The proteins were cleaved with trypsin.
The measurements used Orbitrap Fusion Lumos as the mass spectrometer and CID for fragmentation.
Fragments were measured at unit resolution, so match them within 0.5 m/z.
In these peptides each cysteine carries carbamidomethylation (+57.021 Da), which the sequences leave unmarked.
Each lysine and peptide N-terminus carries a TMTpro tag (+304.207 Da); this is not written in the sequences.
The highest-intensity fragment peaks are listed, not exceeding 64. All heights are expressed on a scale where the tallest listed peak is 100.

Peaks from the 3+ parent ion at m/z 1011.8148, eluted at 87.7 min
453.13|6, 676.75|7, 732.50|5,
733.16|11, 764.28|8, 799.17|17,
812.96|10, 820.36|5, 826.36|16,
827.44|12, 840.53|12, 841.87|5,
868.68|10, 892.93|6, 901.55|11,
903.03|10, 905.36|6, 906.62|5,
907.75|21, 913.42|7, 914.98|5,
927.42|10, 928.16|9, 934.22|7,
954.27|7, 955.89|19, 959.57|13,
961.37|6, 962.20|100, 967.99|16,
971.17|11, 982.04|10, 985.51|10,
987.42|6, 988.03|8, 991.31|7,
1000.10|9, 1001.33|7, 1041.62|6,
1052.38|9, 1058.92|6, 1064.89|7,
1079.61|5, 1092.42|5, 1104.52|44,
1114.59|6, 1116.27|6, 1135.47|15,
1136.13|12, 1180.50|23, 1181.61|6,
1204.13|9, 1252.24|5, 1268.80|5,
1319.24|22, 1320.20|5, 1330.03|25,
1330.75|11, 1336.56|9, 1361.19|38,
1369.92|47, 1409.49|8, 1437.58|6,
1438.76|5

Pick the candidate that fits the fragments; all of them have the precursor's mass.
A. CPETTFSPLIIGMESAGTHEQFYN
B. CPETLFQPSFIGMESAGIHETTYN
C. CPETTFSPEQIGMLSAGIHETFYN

Answer: B
The counts of b and y ions that match are 3 for A, 15 for B and 4 for C.

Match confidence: very strong, 99%
Peak identities: y6 (764.28), y10 (1092.42), y12(2+) (676.75), y13 (1409.49), y17(2+) (927.42), y19(2+) (1064.89), b5 (905.36), b6 (1052.38), b7 (1180.50), b11(2+) (812.96), b18(2+) (1135.47), b19(2+) (1204.13), b20(2+) (1268.80), b21(2+) (1319.24), b22(2+) (1369.92), y9-H2O (987.42), y15-H2O(2+) (826.36), b16-H2O(2+) (1041.62), b7 isotope (1181.61)